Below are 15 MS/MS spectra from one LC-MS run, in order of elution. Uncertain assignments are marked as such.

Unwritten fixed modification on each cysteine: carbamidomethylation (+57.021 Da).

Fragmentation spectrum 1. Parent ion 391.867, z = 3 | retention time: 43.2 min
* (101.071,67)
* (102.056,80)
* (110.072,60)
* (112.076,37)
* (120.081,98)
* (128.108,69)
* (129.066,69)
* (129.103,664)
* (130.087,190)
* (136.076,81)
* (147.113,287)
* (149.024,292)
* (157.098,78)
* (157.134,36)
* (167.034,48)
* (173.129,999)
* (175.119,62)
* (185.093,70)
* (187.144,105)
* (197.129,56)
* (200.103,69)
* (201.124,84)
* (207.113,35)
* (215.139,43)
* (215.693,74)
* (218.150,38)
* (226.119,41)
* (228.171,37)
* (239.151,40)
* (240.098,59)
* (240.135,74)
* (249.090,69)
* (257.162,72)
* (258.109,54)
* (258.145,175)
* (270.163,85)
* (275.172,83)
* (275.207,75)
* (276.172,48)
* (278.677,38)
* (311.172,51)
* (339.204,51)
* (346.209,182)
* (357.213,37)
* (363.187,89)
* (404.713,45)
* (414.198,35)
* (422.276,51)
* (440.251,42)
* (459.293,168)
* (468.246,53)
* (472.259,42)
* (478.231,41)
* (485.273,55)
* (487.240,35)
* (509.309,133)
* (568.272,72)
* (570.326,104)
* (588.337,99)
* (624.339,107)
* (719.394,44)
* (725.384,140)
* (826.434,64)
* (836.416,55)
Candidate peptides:
1. SIM[+15.9949]TTDSFKK [confident]
Explained intensity: 46%; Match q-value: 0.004; Precursor neutral mass: 1172.579 Da
What each peak is: 147.113 -> y1; 275.207 -> y2; 422.276 -> y3; 509.309 -> y4; 624.339 -> y5; 725.384 -> y6; 826.434 -> y7; 487.240 -> y8²⁺; 201.124 -> b2; 129.103 -> y1-H2O; 130.087 -> y1-NH3; 404.713 -> y7-H2O²⁺; 478.231 -> y8-H2O²⁺; 173.129 -> a2; 120.081 -> imm. F

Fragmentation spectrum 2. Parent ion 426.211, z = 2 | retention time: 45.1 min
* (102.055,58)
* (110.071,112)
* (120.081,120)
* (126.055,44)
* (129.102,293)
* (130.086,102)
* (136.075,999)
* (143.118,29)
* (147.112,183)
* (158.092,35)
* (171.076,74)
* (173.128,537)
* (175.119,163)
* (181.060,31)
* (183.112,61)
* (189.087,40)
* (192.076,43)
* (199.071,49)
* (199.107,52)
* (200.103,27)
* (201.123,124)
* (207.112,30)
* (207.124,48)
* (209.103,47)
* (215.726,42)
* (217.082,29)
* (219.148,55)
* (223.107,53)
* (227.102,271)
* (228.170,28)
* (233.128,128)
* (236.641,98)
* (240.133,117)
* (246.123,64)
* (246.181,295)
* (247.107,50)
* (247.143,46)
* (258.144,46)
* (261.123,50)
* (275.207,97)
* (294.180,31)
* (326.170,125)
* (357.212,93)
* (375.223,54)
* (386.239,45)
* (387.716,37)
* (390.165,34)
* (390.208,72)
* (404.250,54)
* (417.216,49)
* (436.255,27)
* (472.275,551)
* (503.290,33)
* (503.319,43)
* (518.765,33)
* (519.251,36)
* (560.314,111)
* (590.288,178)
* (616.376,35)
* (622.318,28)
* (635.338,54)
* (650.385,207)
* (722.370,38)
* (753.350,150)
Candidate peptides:
1. ESYPEVK [fairly confident]
Explained intensity: 45%; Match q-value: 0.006; Precursor neutral mass: 850.407 Da
What each peak is: 147.112 -> y1; 246.181 -> y2; 375.223 -> y3; 472.275 -> y4; 236.641 -> y4²⁺; 635.338 -> y5; 722.370 -> y6; 217.082 -> b2; 129.102 -> y1-H2O; 130.086 -> y1-NH3; 228.170 -> y2-H2O; 357.212 -> y3-H2O; 199.071 -> b2-H2O; 102.055 -> a1; 189.087 -> a2; 326.170 -> internal-PEV; 390.165 -> internal-YPE; 136.075 -> imm. Y

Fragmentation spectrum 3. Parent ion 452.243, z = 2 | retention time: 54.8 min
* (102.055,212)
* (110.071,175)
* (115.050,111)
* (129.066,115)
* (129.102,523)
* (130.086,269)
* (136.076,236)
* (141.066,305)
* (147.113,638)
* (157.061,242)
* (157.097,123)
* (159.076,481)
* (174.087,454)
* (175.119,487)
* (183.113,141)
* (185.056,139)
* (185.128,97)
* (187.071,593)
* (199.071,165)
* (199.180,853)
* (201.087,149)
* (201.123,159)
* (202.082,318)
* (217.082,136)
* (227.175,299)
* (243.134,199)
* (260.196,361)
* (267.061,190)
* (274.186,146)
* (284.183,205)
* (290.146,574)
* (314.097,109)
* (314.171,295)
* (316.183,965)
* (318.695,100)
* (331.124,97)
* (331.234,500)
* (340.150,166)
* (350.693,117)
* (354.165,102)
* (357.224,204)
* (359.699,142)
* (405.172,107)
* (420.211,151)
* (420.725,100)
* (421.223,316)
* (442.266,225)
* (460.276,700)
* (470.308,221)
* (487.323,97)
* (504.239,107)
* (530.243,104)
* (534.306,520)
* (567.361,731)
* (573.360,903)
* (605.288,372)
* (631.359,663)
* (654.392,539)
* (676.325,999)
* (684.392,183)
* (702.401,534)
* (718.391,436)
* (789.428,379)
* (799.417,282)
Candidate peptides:
1. NSEIEALK [confident]
Explained intensity: 33%; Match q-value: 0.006; Precursor neutral mass: 902.471 Da
What each peak is: 147.113 -> y1; 260.196 -> y2; 331.234 -> y3; 460.276 -> y4; 573.360 -> y5; 702.401 -> y6; 789.428 -> y7; 202.082 -> b2; 331.124 -> b3; 129.102 -> y1-H2O; 130.086 -> y1-NH3; 442.266 -> y4-H2O; 684.392 -> y6-H2O; 185.056 -> b2-NH3; 314.097 -> b3-NH3; 174.087 -> a2; 314.171 -> internal-IEA; 102.055 -> imm. E

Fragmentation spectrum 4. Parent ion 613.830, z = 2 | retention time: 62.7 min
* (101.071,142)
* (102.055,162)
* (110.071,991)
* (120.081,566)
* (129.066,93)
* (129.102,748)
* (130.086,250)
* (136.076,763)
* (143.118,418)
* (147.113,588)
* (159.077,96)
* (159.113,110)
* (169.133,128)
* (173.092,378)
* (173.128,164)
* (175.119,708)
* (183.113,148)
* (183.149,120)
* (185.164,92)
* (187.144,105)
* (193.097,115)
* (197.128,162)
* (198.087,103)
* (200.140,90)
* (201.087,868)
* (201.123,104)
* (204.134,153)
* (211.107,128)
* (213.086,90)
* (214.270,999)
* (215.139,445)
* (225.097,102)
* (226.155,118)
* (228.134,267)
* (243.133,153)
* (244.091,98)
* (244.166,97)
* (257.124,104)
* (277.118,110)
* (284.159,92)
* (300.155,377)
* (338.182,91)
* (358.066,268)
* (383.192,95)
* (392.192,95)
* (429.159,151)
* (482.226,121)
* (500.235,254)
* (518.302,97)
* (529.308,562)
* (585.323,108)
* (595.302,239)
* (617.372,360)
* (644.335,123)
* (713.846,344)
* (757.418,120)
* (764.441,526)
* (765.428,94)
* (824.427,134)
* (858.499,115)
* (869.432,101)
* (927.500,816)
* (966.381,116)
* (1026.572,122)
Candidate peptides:
1. AEVYFVNTKR [fairly confident]
Explained intensity: 35%; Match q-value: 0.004; Precursor neutral mass: 1225.645 Da
What each peak is: 175.119 -> y1; 518.302 -> y4; 617.372 -> y5; 764.441 -> y6; 927.500 -> y7; 1026.572 -> y8; 201.087 -> b2; 300.155 -> b3; 173.092 -> a2; 102.055 -> imm. E; 120.081 -> imm. F; 136.076 -> imm. Y

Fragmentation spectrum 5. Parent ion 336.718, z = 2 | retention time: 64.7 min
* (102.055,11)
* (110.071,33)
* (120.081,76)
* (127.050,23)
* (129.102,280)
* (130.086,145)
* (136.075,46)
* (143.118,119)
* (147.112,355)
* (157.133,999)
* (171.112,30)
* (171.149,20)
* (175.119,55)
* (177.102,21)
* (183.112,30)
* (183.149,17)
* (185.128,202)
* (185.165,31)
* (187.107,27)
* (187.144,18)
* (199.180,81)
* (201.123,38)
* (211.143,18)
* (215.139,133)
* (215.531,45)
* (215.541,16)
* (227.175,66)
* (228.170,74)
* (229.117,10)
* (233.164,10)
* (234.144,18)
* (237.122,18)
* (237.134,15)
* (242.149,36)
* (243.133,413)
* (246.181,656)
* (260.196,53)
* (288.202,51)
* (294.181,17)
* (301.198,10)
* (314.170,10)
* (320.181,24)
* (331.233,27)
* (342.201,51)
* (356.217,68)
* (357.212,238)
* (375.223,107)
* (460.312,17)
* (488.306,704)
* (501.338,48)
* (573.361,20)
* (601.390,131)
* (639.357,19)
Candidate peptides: no reliable match
Precursor neutral mass: 671.421 Da

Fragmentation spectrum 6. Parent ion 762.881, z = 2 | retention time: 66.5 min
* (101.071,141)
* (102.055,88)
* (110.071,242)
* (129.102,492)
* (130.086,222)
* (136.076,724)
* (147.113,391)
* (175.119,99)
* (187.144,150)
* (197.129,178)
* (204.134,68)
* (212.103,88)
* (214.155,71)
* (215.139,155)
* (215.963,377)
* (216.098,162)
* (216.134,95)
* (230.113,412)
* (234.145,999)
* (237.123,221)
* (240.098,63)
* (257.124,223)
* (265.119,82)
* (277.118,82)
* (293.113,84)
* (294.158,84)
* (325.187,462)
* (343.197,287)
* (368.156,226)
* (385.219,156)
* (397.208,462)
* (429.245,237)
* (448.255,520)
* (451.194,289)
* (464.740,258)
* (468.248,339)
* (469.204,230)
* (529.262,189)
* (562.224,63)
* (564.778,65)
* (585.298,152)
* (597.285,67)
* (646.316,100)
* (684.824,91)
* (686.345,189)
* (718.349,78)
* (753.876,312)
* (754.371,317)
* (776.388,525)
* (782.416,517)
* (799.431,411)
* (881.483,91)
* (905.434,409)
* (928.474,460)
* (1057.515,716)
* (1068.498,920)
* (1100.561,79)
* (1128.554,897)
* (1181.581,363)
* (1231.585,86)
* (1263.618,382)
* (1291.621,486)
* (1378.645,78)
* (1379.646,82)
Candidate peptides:
1. RIEADTLEEAYSK [confident]
Explained intensity: 55%; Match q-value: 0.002; Precursor neutral mass: 1523.747 Da
What each peak is: 147.113 -> y1; 234.145 -> y2; 397.208 -> y3; 468.248 -> y4; 597.285 -> y5; 684.824 -> y12²⁺; 585.298 -> b5; 686.345 -> b6; 799.431 -> b7; 928.474 -> b8; 464.740 -> b8²⁺; 1057.515 -> b9; 529.262 -> b9²⁺; 1128.554 -> b10; 564.778 -> b10²⁺; 1291.621 -> b11; 646.316 -> b11²⁺; 1378.645 -> b12; 129.102 -> y1-H2O; 130.086 -> y1-NH3; 216.134 -> y2-H2O; 1100.561 -> a10; 1263.618 -> a11; 753.876 -> prec-H2O²⁺; 754.371 -> prec-NH3²⁺; 187.144 -> internal-TL-CO; 197.129 -> internal-TL-H2O; 215.139 -> internal-TL; 102.055 -> imm. E; 136.076 -> imm. Y; 1379.646 -> b12+i

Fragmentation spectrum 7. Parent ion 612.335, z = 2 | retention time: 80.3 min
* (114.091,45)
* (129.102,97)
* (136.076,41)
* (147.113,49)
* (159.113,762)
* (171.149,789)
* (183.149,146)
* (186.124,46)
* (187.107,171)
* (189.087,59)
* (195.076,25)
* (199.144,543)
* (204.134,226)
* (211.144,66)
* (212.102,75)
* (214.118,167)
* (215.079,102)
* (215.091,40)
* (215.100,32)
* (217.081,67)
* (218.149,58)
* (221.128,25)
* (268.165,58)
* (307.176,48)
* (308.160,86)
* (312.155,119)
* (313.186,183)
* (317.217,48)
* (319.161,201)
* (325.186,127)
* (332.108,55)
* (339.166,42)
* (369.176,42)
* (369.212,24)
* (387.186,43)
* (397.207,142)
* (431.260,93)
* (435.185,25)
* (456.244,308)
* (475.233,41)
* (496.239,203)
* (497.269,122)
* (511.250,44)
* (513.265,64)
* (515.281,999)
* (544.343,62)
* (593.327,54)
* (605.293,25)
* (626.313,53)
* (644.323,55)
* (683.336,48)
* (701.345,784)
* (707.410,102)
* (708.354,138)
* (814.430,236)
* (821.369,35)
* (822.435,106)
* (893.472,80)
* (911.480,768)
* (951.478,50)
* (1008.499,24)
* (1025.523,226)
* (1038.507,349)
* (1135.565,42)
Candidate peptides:
1. VVNPLGEPVDGK [confident]
Explained intensity: 71%; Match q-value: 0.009; Precursor neutral mass: 1222.655 Da
What each peak is: 147.113 -> y1; 204.134 -> y2; 319.161 -> y3; 515.281 -> y5; 644.323 -> y6; 701.345 -> y7; 814.430 -> y8; 911.480 -> y9; 456.244 -> y9²⁺; 1025.523 -> y10; 513.265 -> y10²⁺; 199.144 -> b2; 313.186 -> b3; 129.102 -> y1-H2O; 186.124 -> y2-H2O; 187.107 -> y2-NH3; 497.269 -> y5-H2O; 626.313 -> y6-H2O; 683.336 -> y7-H2O; 893.472 -> y9-H2O; 1008.499 -> y10-NH3; 171.149 -> a2; 183.149 -> internal-PL-CO; 211.144 -> internal-PL; 212.102 -> internal-NP; 214.118 -> internal-VN; 268.165 -> internal-PLG; 312.155 -> internal-PVD; 325.186 -> internal-NPL; 369.176 -> internal-PVDG; 397.207 -> internal-PLGE; 593.327 -> internal-PLGEPV

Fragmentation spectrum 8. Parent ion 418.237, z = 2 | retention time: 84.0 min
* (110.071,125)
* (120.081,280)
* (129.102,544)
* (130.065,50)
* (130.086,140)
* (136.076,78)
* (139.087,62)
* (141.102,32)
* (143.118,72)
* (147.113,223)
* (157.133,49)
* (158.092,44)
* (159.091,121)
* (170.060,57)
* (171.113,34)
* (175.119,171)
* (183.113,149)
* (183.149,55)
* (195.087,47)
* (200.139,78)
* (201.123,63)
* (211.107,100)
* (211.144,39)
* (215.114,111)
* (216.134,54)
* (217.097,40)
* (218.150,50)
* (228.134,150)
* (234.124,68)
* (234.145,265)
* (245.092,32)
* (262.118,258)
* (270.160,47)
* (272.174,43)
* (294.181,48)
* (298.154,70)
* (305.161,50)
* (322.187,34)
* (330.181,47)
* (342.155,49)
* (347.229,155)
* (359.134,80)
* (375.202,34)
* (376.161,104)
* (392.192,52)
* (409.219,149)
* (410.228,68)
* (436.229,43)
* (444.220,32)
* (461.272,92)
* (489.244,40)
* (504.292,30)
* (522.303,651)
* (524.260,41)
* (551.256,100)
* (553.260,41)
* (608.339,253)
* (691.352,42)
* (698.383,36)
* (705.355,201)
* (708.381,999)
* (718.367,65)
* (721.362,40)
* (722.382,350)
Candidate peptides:
1. LNFNLSK [fairly confident]
Explained intensity: 40%; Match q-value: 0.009; Precursor neutral mass: 834.459 Da
What each peak is: 147.113 -> y1; 234.145 -> y2; 347.229 -> y3; 461.272 -> y4; 608.339 -> y5; 722.382 -> y6; 228.134 -> b2; 375.202 -> b3; 489.244 -> b4; 129.102 -> y1-H2O; 130.086 -> y1-NH3; 216.134 -> y2-H2O; 705.355 -> y6-NH3; 211.107 -> b2-NH3; 200.139 -> a2; 376.161 -> internal-NFN; 120.081 -> imm. F

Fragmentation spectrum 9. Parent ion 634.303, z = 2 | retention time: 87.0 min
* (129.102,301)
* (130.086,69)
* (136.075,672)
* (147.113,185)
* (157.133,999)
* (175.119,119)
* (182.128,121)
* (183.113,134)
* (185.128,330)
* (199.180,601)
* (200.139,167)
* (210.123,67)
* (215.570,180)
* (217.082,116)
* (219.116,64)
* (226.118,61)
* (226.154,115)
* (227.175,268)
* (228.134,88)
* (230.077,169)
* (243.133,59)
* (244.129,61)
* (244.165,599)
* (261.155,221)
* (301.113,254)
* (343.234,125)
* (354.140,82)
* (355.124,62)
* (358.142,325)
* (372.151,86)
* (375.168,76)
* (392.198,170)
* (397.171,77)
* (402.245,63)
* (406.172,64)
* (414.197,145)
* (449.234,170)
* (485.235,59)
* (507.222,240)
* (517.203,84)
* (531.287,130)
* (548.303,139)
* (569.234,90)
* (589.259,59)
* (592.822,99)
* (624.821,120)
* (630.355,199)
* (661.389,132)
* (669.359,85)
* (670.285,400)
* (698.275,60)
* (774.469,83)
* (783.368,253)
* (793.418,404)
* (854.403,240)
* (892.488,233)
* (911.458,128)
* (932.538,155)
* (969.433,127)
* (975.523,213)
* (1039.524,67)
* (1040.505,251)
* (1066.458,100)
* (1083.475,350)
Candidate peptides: unidentified
Precursor neutral mass: 1266.591 Da

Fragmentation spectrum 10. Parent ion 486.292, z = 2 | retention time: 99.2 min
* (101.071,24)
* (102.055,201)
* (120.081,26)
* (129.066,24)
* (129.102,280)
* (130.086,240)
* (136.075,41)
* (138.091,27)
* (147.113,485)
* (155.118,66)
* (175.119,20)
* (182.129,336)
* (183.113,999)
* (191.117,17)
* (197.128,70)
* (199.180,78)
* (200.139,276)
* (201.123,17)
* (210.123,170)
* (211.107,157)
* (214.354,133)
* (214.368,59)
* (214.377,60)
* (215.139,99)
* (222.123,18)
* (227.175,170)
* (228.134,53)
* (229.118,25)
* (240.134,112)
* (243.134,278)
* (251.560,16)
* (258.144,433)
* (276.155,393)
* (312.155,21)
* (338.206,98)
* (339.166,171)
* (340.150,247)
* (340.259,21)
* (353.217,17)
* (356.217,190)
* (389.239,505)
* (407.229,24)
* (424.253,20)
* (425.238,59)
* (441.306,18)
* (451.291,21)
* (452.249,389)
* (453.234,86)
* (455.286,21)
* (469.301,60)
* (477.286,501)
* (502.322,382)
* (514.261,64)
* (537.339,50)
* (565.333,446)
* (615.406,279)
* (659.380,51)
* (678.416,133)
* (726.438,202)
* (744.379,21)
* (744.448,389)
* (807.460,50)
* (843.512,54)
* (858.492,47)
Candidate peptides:
1. QVEILLEK [confident]
Explained intensity: 76%; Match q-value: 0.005; Precursor neutral mass: 970.569 Da
What each peak is: 147.113 -> y1; 276.155 -> y2; 389.239 -> y3; 502.322 -> y4; 615.406 -> y5; 744.448 -> y6; 843.512 -> y7; 228.134 -> b2; 129.102 -> y1-H2O; 130.086 -> y1-NH3; 258.144 -> y2-H2O; 726.438 -> y6-H2O; 210.123 -> b2-H2O; 211.107 -> b2-NH3; 339.166 -> b3-H2O; 340.150 -> b3-NH3; 452.249 -> b4-H2O; 453.234 -> b4-NH3; 565.333 -> b5-H2O; 678.416 -> b6-H2O; 807.460 -> b7-H2O; 101.071 -> a1; 200.139 -> a2; 477.286 -> prec-H2O²⁺; 199.180 -> internal-IL-CO; 201.123 -> internal-VE-CO; 215.139 -> internal-EI-CO; 227.175 -> internal-IL; 229.118 -> internal-VE; 243.134 -> internal-EI; 338.206 -> internal-EIL-H2O; 340.259 -> internal-ILL; 356.217 -> internal-EIL; 455.286 -> internal-VEIL; 469.301 -> internal-EILL; 102.055 -> imm. E

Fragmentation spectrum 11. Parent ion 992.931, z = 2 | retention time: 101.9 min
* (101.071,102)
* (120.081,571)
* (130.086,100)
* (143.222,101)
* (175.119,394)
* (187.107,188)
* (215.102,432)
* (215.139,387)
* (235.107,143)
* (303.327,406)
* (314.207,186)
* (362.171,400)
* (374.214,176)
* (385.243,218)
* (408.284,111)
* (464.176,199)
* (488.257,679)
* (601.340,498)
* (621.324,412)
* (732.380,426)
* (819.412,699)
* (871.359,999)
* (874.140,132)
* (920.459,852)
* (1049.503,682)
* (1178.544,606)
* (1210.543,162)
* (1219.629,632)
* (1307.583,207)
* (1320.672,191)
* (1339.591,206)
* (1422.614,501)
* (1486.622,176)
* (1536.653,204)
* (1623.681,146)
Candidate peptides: unknown
Precursor neutral mass: 1983.847 Da

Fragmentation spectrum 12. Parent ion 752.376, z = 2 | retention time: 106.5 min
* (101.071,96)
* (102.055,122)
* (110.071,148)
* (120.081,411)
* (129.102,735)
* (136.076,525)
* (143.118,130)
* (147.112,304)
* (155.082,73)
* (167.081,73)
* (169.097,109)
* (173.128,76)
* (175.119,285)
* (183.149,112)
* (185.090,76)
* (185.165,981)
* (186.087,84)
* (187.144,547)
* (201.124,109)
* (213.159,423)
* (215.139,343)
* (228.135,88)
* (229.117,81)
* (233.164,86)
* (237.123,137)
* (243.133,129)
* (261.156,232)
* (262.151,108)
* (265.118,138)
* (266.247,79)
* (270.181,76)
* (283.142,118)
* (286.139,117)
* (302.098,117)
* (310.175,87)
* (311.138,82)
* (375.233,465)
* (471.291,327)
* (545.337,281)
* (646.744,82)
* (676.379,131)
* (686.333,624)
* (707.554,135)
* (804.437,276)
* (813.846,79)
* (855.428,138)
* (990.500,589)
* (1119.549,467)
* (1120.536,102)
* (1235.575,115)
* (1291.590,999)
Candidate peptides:
1. VLGDEGEQMGILSR [confident]
Explained intensity: 49%; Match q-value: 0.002; Precursor neutral mass: 1502.737 Da
What each peak is: 175.119 -> y1; 262.151 -> y2; 375.233 -> y3; 545.337 -> y5; 676.379 -> y6; 804.437 -> y7; 990.500 -> y9; 1119.549 -> y10; 1291.590 -> y12; 213.159 -> b2; 270.181 -> b3; 471.291 -> y4-NH3; 185.165 -> a2; 173.128 -> internal-LS-CO; 201.124 -> internal-LS; 286.139 -> internal-LGD; 302.098 -> internal-GDE; 101.071 -> imm. Q; 102.055 -> imm. E

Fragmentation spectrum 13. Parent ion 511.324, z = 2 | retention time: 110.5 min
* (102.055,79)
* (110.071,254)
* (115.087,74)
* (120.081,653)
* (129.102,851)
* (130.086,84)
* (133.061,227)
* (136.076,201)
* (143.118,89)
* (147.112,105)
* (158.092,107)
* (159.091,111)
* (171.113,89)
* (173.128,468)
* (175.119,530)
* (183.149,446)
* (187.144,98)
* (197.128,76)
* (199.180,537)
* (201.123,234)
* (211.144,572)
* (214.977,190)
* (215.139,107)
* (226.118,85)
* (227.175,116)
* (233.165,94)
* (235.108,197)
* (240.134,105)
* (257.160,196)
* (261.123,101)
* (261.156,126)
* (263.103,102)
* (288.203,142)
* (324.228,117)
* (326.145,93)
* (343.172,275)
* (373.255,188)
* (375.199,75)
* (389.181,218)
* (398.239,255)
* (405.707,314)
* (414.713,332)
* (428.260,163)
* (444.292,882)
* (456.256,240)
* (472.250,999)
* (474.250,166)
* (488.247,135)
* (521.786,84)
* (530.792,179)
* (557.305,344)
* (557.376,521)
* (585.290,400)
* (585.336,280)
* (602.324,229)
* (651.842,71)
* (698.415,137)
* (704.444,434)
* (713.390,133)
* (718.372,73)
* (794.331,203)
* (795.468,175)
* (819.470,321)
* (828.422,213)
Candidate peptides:
1. LIPLIPNNK [confident]
Explained intensity: 25%; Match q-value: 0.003; Precursor neutral mass: 1020.633 Da
What each peak is: 147.112 -> y1; 261.156 -> y2; 375.199 -> y3; 472.250 -> y4; 585.336 -> y5; 698.415 -> y6; 795.468 -> y7; 398.239 -> y7²⁺; 227.175 -> b2; 324.228 -> b3; 129.102 -> y1-H2O; 130.086 -> y1-NH3; 199.180 -> a2

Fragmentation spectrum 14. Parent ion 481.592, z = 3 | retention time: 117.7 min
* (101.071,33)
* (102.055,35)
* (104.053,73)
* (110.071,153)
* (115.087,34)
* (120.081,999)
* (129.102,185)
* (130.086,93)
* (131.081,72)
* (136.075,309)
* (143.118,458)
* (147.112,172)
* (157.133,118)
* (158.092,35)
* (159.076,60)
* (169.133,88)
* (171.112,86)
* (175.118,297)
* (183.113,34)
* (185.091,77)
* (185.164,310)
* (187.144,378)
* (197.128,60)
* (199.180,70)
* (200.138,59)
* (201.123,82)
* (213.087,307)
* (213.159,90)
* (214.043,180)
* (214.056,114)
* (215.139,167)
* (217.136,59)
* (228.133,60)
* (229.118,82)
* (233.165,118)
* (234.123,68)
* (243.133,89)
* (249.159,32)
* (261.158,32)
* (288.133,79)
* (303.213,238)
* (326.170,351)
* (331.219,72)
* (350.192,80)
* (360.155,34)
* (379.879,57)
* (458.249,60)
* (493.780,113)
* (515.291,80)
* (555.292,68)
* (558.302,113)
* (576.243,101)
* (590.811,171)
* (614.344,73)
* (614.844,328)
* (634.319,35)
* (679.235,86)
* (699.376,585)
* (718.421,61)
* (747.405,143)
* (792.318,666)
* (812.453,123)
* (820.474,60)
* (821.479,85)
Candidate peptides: unknown
Precursor neutral mass: 1441.754 Da

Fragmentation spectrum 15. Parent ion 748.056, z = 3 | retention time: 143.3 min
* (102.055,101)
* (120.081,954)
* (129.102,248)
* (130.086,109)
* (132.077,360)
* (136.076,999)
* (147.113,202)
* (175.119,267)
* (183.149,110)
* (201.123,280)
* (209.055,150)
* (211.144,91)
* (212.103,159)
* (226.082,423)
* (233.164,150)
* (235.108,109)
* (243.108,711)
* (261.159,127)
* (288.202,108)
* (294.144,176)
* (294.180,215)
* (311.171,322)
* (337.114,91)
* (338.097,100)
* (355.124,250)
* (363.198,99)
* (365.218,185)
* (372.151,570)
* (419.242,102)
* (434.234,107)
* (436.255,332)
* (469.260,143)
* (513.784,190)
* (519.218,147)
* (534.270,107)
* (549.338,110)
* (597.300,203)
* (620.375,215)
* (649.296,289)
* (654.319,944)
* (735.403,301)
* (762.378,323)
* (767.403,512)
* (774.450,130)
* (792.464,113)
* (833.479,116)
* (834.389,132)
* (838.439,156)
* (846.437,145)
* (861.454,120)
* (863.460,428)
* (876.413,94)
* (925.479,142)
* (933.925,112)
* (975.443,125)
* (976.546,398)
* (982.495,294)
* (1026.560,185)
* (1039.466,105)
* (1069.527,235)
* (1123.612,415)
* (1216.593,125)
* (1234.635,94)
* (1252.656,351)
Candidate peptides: not identified
Precursor neutral mass: 2241.146 Da

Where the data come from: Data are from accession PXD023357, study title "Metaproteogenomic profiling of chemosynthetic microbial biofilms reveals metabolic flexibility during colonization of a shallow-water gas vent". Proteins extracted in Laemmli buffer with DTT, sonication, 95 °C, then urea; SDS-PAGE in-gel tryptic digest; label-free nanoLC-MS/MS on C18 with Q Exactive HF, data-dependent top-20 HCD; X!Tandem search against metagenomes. The sample: organism: microbial mat metagenome (Epsilon- and Gammaproteobacteria); material: filamentous microbial biofilm; setting: shallow-water marine gas vent, about 3 m depth; extract: total protein, Laemmli buffer and urea, in-gel trypsin digest; method: label-free nanoLC-MS/MS, C18, Q Exactive HF, data-dependent acquisition. enzyme=trypsin.